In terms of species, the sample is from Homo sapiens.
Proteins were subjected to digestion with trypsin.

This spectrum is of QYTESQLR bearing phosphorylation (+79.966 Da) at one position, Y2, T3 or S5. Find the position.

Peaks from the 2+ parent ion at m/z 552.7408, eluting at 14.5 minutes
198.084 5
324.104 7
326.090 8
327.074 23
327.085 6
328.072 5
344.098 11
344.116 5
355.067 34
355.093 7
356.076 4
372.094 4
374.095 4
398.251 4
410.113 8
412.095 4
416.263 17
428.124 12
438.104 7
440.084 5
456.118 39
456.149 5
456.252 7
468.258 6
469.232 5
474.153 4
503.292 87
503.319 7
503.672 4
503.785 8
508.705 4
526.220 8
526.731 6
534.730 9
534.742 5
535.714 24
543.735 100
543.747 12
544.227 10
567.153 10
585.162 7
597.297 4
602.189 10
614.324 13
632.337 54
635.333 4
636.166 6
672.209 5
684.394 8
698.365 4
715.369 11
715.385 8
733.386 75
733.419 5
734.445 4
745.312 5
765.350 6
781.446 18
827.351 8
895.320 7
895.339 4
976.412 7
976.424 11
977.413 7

What is seen for b2 at 372.094 and y6 at 733.386 fits Y2 and does not fit T3. A modification at Y2 accounts for y4 at 503.292, y5 at 632.337 and y6 at 733.386, whereas one at S5 does not. Site: Y2. Peptide: QY(ph)TESQLR.

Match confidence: high, 99%
Annotated peaks: 416.263 is y3 +QLR; 503.292 is y4 +S; 632.337 is y5 +E; 733.386 is y6 +T; 976.412 is y7 +Y(ph); 372.094 is b2 +QY(ph); 602.189 is b4 +TE; 398.251 is y3-H2O; 614.324 is y5-H2O; 715.369 is y6-H2O; 355.067 is b2-NH3; 456.118 is b3-NH3; 585.162 is b4-NH3; 344.098 is a2; 543.735 is precursor-H2O++; 544.227 is precursor-NH3++; 977.413 is y7 13C